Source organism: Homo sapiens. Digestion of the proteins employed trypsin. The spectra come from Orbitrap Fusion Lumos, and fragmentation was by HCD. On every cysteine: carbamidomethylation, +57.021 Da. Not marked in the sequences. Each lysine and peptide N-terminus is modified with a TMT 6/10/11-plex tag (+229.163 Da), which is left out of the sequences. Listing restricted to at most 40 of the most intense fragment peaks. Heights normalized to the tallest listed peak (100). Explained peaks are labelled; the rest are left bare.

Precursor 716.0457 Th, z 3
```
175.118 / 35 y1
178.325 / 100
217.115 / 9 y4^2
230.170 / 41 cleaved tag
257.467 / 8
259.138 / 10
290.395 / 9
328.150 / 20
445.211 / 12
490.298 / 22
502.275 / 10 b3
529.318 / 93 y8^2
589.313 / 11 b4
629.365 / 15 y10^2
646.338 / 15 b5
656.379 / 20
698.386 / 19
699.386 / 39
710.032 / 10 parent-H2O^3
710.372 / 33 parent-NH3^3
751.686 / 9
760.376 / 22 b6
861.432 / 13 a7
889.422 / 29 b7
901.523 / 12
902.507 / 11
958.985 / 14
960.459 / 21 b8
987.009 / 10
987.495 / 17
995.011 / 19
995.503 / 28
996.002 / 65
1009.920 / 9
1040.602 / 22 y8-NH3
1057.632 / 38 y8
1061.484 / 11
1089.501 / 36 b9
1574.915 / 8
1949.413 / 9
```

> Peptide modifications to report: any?
Nope.

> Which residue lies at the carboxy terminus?
Arginine [R].

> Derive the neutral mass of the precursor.
2145.115 Da, obtained as 3 × (m/z − 1.00728).

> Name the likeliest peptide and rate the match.
SQGSGNEAEPLGKGNSR - high, 99%

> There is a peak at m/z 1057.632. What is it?
m/z 1057.632 represents y8, namely the last 8 residues (PLGKGNSR), charge 1+.

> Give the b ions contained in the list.
b3, b4, b5, b6, b7, b8 and b9.

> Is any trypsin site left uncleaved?
1 found, after K13.